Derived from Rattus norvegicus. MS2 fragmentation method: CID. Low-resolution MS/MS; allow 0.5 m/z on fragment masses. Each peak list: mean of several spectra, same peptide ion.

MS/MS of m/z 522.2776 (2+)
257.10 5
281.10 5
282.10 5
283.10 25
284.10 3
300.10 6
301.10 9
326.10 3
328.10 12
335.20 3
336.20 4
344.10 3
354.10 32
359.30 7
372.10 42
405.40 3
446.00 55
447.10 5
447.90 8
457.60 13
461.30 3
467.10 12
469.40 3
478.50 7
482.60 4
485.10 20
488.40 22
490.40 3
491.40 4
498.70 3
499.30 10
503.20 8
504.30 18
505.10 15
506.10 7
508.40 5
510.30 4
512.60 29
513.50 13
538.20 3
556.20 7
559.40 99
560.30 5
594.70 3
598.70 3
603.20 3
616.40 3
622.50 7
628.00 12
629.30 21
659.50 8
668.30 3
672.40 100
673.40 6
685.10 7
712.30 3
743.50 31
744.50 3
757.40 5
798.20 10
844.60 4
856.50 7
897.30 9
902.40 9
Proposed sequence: DGQALSLSPR
ID confidence: 90%
Mods: none
Chemical formula: C43H74N14O16
Species: Rattus norvegicus
Order not shown by the fragments: D1-Q3, S6-L7, S8-R10
Fragment annotation: 283.10: b3-18; 301.10: b3; 344.10: a4; 354.10: b4-18; 359.30: y3; 372.10: b4; 467.10: b5-18; 485.10: b5; 559.40: y5; 560.30: y5+i; 668.30: b7-17; 672.40: y6; 673.40: y6+i; 743.50: y7; 744.50: y7+i